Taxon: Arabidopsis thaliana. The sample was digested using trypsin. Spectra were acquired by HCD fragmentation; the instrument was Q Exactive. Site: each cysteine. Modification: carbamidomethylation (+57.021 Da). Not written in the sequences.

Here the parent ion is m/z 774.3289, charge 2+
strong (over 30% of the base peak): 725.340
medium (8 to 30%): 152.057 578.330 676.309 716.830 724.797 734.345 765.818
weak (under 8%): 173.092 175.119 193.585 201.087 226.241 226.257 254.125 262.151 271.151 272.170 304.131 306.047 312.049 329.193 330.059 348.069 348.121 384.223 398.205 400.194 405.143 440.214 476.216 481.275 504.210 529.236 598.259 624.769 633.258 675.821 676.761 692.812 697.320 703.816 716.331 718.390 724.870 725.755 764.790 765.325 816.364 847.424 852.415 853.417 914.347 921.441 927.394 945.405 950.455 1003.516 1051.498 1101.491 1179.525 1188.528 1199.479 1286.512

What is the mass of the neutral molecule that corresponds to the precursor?
1546.643 Da, where the mass equals 2 times (m/z − 1.00728).

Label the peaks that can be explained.
175.12 [y1], 254.13 [b2-NH3], 262.15 [y2], 271.15 [b2], 400.19 [b3], 529.24 [b4], 598.26 [b5-H3PO4], 697.32 [b6-H3PO4], 725.34 [p-H3PO4^2], 765.33 [p-H2O^2], 765.82 [p-NH3^2], 852.42 [y7], 921.44 [y8-H3PO4], 1179.53 [y10-H3PO4], 1188.53 [b10-H3PO4], 1286.51 [b10]

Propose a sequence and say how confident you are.
NREES[Phospho]VAQYESR
Confidence: very strong

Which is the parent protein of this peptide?
Two-component response regulator-like APRR5 (APRR5, Q6LA42), residues 280 to 291 (not unique: other genes encoding it, 3).